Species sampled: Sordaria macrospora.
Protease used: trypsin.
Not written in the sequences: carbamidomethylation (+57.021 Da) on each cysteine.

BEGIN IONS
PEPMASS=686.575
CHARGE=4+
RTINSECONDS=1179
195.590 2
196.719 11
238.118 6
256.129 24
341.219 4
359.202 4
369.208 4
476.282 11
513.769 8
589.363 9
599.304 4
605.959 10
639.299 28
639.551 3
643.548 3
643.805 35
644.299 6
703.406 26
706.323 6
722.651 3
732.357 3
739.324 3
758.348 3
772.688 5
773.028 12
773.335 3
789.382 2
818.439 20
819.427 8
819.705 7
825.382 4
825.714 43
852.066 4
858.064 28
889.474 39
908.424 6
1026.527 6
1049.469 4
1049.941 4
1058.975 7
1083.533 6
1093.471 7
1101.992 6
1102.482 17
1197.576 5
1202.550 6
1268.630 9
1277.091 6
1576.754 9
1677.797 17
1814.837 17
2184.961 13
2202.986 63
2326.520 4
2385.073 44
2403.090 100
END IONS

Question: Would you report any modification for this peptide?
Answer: The answer is no.

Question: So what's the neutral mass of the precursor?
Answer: The m/z less the proton mass (1.00728), all multiplied by 4, is 2742.271 Da.

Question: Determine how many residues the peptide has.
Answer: 27 residues in total.

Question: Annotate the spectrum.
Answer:
238.118 → PAS-H2O internal
256.129 → PAS internal
476.282 → y4
513.769 → y9^2
589.363 → y5
599.304 → y11^2
643.548 → y25^4
703.406 → y6
772.688 → y22^3
773.028 → y22^3 iso1
818.439 → y7
825.382 → y24^3
889.474 → y8
1026.527 → y9
1049.469 → y20-H2O^2
1093.471 → y21-NH3^2
1101.992 → y21^2
1197.576 → y11
1268.630 → y12
1277.091 → y25-H2O^2
1576.754 → y15
1677.797 → y16
1814.837 → y17
2184.961 → y21-H2O
2202.986 → y21
2385.073 → y23-H2O
2403.090 → y23

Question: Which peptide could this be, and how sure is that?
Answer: ATPASLSGEDHTNGHANGHADNLSTLR
Est. probability: 99%